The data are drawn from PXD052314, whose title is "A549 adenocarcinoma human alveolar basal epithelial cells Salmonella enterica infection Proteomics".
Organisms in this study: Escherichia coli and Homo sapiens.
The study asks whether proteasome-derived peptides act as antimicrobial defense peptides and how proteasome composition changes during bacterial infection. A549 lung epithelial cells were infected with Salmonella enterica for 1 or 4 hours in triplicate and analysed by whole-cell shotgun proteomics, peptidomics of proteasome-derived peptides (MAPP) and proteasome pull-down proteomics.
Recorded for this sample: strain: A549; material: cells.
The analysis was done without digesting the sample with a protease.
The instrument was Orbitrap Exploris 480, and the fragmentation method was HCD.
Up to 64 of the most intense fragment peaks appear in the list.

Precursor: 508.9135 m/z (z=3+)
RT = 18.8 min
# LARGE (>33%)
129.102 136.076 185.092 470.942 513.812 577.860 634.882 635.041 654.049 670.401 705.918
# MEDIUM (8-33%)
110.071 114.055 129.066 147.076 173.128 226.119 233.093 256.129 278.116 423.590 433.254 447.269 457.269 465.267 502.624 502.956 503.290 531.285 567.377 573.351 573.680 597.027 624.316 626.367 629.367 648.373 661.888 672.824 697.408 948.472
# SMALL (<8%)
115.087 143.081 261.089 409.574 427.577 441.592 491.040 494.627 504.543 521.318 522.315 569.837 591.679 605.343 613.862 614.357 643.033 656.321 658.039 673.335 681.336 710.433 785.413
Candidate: YNGEIYNHKKMQ
Match probability: 90%
Lower-ranked matches: none found
Calculated mass: 1523.7191 Da
Precursor error: -0.3 ppm
Explained intensity: 14%
Backbone bonds with an ion: 7 of 11
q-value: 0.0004
Protein match: Asparagine synthetase [glutamine-hydrolyzing] (ASNS, P08243)
Position in protein: 74-85
Neutral mass: 1523.719 Da
Residues whose order the peaks leave open: G3-E4, N7-K10
Fragment matches:
mz,ion
136.076,immonium Y
110.071,immonium H
624.316,b10^2+
278.116,b2
672.824,y11-NH3^2+
129.066,y1-H2O
147.076,y1
948.472,y7
531.285,y8^2+
681.336,y11^2+
261.089,b2-NH3
785.413,y6